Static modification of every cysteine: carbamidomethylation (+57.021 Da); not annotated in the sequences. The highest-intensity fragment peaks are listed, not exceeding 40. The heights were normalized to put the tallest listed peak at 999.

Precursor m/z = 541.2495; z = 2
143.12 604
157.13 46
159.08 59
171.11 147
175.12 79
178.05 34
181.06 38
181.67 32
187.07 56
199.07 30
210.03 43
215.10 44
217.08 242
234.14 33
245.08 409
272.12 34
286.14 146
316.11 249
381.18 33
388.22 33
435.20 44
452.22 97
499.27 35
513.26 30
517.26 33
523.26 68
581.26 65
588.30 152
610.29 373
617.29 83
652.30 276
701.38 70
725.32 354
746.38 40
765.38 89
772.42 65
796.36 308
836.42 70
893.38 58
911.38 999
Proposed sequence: AVDADSANYR (99%)
Elemental formula: C44H68N14O18 | Mass error: +0.8 ppm | Cleavages seen: 7 of 9 | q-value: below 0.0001 | Species: Mycobacterium tuberculosis
Assigned peaks: 911.38 is y8 | 143.12 is a2 | 610.29 is y5 | 725.32 is y6 | 796.36 is y7 | 171.11 is b2 | 286.14 is b3 | 452.22 is y3 | 175.12 is y1 | 523.26 is y4 | 159.08 is internal SA | 187.07 is internal DA | 215.10 is internal VD | 435.20 is y3-NH3

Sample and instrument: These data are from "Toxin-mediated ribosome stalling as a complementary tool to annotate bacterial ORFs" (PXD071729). In terms of species, the sample is from Mycobacterium tuberculosis H37Rv. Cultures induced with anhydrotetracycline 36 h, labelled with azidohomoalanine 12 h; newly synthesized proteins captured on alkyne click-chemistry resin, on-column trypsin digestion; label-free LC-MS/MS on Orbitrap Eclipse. Protease for the digest: trypsin. Spectrometer: Orbitrap Eclipse.